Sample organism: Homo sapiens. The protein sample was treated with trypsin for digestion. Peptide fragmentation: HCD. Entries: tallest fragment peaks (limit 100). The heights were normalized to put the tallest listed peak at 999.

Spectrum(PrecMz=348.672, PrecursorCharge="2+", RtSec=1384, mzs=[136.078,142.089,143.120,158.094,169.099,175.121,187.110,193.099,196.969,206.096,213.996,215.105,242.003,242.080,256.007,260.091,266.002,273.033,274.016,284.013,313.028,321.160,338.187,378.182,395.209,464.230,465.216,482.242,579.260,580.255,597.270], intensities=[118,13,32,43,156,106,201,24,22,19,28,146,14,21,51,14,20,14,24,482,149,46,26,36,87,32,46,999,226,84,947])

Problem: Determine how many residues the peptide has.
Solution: It has 6 residues.

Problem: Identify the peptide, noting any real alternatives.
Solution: VDSGYR, 0.99

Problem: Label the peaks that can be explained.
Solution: 136.078 = immonium Y | 158.094 = y1-NH3 | 175.121 = y1 | 187.110 = a2 | 215.105 = b2 | 242.080 = internal DSG-H2O | 260.091 = internal DSG | 321.160 = y2-NH3 | 338.187 = y2 | 378.182 = y3-NH3 | 395.209 = y3 | 464.230 = y4-H2O | 465.216 = y4-NH3 | 482.242 = y4 | 579.260 = y5-H2O | 597.270 = y5